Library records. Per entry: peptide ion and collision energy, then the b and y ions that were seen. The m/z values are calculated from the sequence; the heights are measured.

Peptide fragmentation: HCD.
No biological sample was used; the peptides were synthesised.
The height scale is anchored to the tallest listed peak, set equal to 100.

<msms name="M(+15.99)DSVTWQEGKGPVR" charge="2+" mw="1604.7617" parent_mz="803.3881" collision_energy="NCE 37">
<productMz>1157.6062 263.0696 1056.5585 870.4792 613.3780 742.4206 428.2616 350.1017 1256.6746 175.1190 1343.7067 371.2401 556.3566 579.3067 672.3569 528.7829 1458.7335 449.1701 550.2177 628.8409</productMz>
<ab>100 86 73 64 58 41 36 31 21 19 15 9 9 8 5 5 4 3 3 2</ab>
<ion>"y10" "b2" "y9" "y8" "y6" "y7" "y4" "b3" "y11" "y1" "y12" "y3" "y5" "y10 2+" "y12 2+" "y9 2+" "y13" "b4" "b5" "y11 2+"</ion>
</msms>

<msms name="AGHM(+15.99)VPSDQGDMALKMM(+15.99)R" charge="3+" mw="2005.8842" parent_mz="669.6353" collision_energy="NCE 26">
<productMz>748.3387 512.2286 797.8729 448.7294 266.1248 871.3906 598.7828 413.1602 581.2898 322.1544 175.1190 556.2273 1111.4473 765.4109 694.3738 1068.4999 453.1948 657.2661 609.2814</productMz>
<ab>100 43 28 26 24 23 20 20 19 12 8 8 6 6 5 5 5 5 4</ab>
<ion>"y13 2+" "b5" "y14 2+" "y7 2+" "b3" "y15 2+" "y10 2+" "b4" "y4" "y2" "y1" "b11 2+" "b11" "y6" "y5" "y9" "y3" "b13 2+" "b6"</ion>
</msms>

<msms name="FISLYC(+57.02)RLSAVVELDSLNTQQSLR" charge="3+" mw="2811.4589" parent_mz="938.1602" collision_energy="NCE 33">
<productMz>846.4428 1046.5588 1161.5858 261.1598 732.3999 1310.6925 1274.6699 175.1190 375.2350 959.5269 631.3522 1403.7125 503.2936</productMz>
<ab>100 50 48 36 33 32 31 30 22 21 21 18 15</ab>
<ion>"y7" "y9" "y10" "b2" "y6" "b11" "y11" "y1" "y3" "y8" "y5" "y12" "y4"</ion>
</msms>

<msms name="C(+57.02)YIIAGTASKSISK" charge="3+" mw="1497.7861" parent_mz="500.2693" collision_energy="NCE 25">
<productMz>588.3533 531.8113 475.2693 324.1013 669.8850 437.1853 949.5313 439.7507 147.1128 649.3879 720.4250 878.4942 234.1448 550.2694 562.3559 434.2609 411.2400 360.7162 678.3279 576.7896 676.8476 621.3065 821.4727 1062.6154 779.3756</productMz>
<ab>100 66 36 31 16 15 13 13 9 7 7 7 5 4 3 3 3 3 2 2 2 2 1 1 1</ab>
<ion>"y12 2+" "y11 2+" "y10 2+" "b2" "y13 2+" "b3" "y10" "y9 2+" "y1" "y6" "y7" "y9" "y2" "b4" "y5" "y4" "y8 2+" "y7 2+" "b6" "b11 2+" "b13 2+" "b5" "y8" "y11" "b7"</ion>
</msms>

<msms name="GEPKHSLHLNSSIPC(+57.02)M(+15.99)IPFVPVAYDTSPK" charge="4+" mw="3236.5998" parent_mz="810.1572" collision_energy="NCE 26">
<productMz>700.8677 977.4938 1320.6835 959.4691 902.9271 489.2505 660.8453 829.4094 781.3727 1400.7281 602.2872 644.3256 1076.5623 830.4116 710.3356 880.4411 639.9818 1223.6306 749.3940 538.7848 717.3874 1081.5297 1131.0640 754.3784 500.2722 432.2453 244.1656 919.4468 870.9204 547.2722 499.9318 672.3328 1019.5048 636.3100 553.2753 557.2936 147.1128 600.8096 429.8862</productMz>
<ab>100 91 62 50 48 33 26 21 12 12 11 10 10 10 8 7 7 6 6 6 6 6 6 5 5 5 4 4 3 3 3 3 3 3 2 2 2 1 1</ab>
<ion>"b13 2+" "y9" "y12" "b17 2+" "b16 2+" "y9 2+" "y12 2+" "b15 2+" "y7" "b13" "b16 3+" "b12 2+" "y10" "y22 3+" "y6" "y8" "b17 3+" "y11" "b7" "y10 2+" "y13 2+" "b19 2+" "b20 2+" "b20 3+" "b9 2+" "y4" "y2" "y16 2+" "y15 2+" "y5" "b14 3+" "b18 3+" "y18 2+" "b6" "b15 3+" "b10 2+" "y1" "b11 2+" "b12 3+"</ion>
</msms>

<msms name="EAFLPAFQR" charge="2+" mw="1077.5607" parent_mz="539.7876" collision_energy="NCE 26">
<productMz>618.3358 348.1554 309.6715 731.4199 201.0870 878.4883 461.2395 521.2831 366.2136 450.2459 175.1190 303.1775 949.5254 439.7478 558.2922</productMz>
<ab>100 22 14 9 8 8 4 3 3 2 1 1 1 1 1</ab>
<ion>"y5" "b3" "y5 2+" "y6" "b2" "y7" "b4" "y4" "y6 2+" "y3" "y1" "y2" "y8" "y7 2+" "b5"</ion>
</msms>

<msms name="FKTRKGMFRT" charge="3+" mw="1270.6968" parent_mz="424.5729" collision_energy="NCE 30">
<productMz>498.7740 498.7760 562.8215 448.2502 425.2418 611.2970 276.1666 276.1707 739.3920 423.2350 331.2108 359.7216 267.1634 377.2183</productMz>
<ab>100 100 67 20 12 4 3 3 3 2 1 1 1 1</ab>
<ion>"y8 2+" "b8 2+" "y9 2+" "y7 2+" "b7 2+" "y5" "y2" "b2" "y6" "y3" "b5 2+" "b6 2+" "b4 2+" "b3"</ion>
</msms>

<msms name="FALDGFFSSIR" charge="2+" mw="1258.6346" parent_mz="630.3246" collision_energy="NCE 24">
<productMz>219.1128 928.4523 1041.5364 813.4254 609.3355 521.2719 462.2671 447.2238 332.1969 756.4039 1112.5735 375.2350 651.3137 175.1190 504.2453 556.7904 288.2030 798.3821 464.7298 885.4141 407.2163 1085.5303 972.4462 305.1714 378.7056</productMz>
<ab>100 83 61 60 48 28 22 22 17 17 11 8 6 5 5 5 2 2 1 1 1 1 1 1 1</ab>
<ion>"b2" "y8" "y9" "y7" "y5" "y9 2+" "y4" "b4" "b3" "y6" "y10" "y3" "b6" "y1" "b5" "y10 2+" "y2" "b7" "y8 2+" "b8" "y7 2+" "b10" "b9" "y5 2+" "y6 2+"</ion>
</msms>

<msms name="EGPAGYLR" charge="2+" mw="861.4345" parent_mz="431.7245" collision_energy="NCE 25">
<productMz>508.2878 338.6925 579.3250 451.2664 288.2030 676.3777 175.1190 367.2032 733.3992 187.0713 284.1241 355.1612 412.1827 575.2460 290.1661 688.3301</productMz>
<ab>100 91 31 21 17 10 9 8 3 2 2 1 1 1 1 1</ab>
<ion>"y4" "y6 2+" "y5" "y3" "y2" "y6" "y1" "y7 2+" "y7" "b2" "b3" "b4" "b5" "b6" "y5 2+" "b7"</ion>
</msms>